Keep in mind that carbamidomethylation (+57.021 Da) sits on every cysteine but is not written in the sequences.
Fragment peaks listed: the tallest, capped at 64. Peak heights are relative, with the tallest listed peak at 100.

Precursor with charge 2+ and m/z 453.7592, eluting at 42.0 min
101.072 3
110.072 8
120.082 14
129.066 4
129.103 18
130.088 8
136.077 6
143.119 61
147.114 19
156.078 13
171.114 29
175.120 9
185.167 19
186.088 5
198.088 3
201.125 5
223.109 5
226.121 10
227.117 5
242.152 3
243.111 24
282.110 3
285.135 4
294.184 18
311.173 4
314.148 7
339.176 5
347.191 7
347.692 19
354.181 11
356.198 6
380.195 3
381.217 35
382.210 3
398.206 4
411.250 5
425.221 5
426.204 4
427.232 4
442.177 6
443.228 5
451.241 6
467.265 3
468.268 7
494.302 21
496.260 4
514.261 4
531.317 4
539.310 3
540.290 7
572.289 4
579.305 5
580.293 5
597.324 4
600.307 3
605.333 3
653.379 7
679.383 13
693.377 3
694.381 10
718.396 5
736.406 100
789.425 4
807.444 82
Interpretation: VAGGQLSFK
Probability: 99%
Mass error: +7.5 ppm
Backbone bonds with an ion: 7 of 8
Protein match: Ran GTPase-activating protein 1 (RANGAP1, P46060)
Location: 18-26
Taxon: Homo sapiens
Neutral mass: 905.504 Da
Fragment ions:
101.072 3 Q immonium
110.072 8 unknown
120.082 14 F immonium
129.066 4 int(AG)
129.103 18 y1-H2O
130.088 8 y1-NH3
136.077 6 unknown
143.119 61 a2
147.114 19 y1
156.078 13 unknown
171.114 29 b2
175.120 9 unknown
185.167 19 unknown
186.088 5 int(GQ)
198.088 3 unknown
201.125 5 int(LS)
223.109 5 unknown
226.121 10 unknown
227.117 5 unknown
242.152 3 int(QL)
243.111 24 int(GGQ)
282.110 3 unknown
285.135 4 unknown
294.184 18 y2
311.173 4 unknown
314.148 7 int(AGGQ)
339.176 5 unknown
347.191 7 unknown
347.692 19 unknown
354.181 11 unknown
356.198 6 int(GGQL)
380.195 3 unknown
381.217 35 y3
382.210 3 unknown
398.206 4 unknown
411.250 5 unknown
425.221 5 unknown
426.204 4 unknown
427.232 4 unknown
442.177 6 unknown
443.228 5 unknown
451.241 6 unknown
467.265 3 unknown
468.268 7 unknown
494.302 21 y4
496.260 4 unknown
514.261 4 unknown
531.317 4 unknown
539.310 3 unknown
540.290 7 unknown
572.289 4 unknown
579.305 5 unknown
580.293 5 unknown
597.324 4 unknown
600.307 3 unknown
605.333 3 y5-NH3
653.379 7 unknown
679.383 13 y6
693.377 3 unknown
694.381 10 unknown
718.396 5 y7-H2O
736.406 100 y7
789.425 4 y8-H2O
807.444 82 y8

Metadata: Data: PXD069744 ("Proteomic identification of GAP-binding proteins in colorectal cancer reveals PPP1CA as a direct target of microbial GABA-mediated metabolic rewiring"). The sample under study is from Homo sapiens. Sample conditions: strain: RKO; material: cell lysate; health: colorectal cancer; treatment: vehicle (DMSO). Proteolysis: trypsin. Fragmentation by HCD; spectra measured on Orbitrap Fusion Lumos.